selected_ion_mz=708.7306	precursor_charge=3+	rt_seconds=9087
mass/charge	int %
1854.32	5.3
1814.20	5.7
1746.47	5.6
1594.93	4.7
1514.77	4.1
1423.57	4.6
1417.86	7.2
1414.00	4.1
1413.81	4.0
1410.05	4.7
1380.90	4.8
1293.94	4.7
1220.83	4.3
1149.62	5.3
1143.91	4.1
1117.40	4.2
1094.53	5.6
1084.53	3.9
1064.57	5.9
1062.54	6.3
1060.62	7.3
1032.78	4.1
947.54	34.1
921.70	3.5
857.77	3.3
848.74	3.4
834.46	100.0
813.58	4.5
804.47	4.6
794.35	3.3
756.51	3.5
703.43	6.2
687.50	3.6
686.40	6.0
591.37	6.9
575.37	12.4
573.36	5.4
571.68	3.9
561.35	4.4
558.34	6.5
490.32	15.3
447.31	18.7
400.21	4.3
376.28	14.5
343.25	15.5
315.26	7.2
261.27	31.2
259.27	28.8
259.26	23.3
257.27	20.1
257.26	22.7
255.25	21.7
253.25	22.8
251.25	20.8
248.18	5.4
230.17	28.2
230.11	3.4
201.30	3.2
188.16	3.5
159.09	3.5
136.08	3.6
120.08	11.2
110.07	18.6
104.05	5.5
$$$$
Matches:
1) (tmt)-IFTQDIIMETQQAK(tmt) (confidence 99%)
Modifications: a TMT 6/10/11-plex tag on the N-terminus and a TMT 6/10/11-plex tag on K14
Precursor mass error: -0.1 ppm
Backbone bonds with an ion: 11 of 13
Observed mass: 2123.170 Da
Residues the ladder does not order: Q4-D5, M8-E9
Peak labels: {"376.28": "y1", "447.31": "y2", "575.37": "y3", "703.43": "y4", "804.47": "y5", "1064.57": "y7", "343.25": "b1", "490.32": "b2", "591.37": "b3", "834.46": "b5", "947.54": "b6", "1060.62": "b7", "558.34": "y3-NH3", "686.40": "y4-NH3", "573.36": "b3-H2O", "315.26": "a1", "230.11": "int. TQ", "104.05": "immonium M", "120.08": "immonium F", "230.17": "intact tag"}

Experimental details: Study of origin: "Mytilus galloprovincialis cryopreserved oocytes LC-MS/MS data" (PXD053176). The material is from Mytilus galloprovincialis. Sample conditions: material: oocytes; multiplexed conditions: seawater control, DMSO 1.5 M, ethylene glycol 1.5 M, each cryoprotectant with flash freezing or monitored slow freezing; fraction: 6. Proteolysis: trypsin. Instrument used: LTQ Orbitrap Elite.